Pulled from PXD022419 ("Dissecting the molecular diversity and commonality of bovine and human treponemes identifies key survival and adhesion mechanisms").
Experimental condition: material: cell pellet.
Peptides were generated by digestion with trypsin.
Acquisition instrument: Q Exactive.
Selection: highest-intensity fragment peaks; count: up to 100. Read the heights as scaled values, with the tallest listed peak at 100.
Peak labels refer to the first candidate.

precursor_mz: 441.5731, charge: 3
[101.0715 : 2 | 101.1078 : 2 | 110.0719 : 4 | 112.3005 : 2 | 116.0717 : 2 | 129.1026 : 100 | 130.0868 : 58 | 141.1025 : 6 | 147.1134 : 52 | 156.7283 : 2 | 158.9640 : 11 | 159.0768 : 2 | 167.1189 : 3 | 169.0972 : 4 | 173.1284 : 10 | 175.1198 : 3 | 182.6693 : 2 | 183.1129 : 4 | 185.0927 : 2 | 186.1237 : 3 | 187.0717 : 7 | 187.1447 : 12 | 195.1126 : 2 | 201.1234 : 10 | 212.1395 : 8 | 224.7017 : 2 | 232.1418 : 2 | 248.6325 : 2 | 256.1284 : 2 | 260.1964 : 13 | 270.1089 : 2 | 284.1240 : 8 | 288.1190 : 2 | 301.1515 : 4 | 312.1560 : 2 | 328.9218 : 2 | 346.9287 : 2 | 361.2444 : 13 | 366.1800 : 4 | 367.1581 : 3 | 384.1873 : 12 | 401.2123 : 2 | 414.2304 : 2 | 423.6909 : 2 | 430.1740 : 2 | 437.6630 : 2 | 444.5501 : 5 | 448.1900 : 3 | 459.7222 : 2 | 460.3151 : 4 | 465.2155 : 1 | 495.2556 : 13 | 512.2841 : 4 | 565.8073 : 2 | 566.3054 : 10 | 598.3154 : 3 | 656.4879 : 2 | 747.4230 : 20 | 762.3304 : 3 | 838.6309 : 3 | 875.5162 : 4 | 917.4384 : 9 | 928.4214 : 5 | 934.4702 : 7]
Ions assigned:
147.1134,y1 +K
260.1964,y2 +I
361.2444,y3 +T
460.3151,y4 +V
747.4230,y7 +GET
875.5162,y8 +K
186.1237,b2 +KG
301.1515,b3 +D
448.1900,b4 +M[+15.9949]
762.3304,b7 +KGE
129.1026,y1-H2O
130.0868,y1-NH3
169.0972,b2-NH3
284.1240,b3-NH3
384.1873,b4-CH4SO
430.1740,b4-H2O
512.2841,b5-CH4SO
423.6909,b8-NH3++
101.1078,a1
270.1089,internal GET-H2O
288.1190,internal GET
Match: KGDM[+15.9949]KGETVTIK
Confidence: 99%
Alternatives: none in contention
PTMs: oxidation on M4 | Molecular formula: C55H99N15O20S | Calculated mass: 1321.6912 Da | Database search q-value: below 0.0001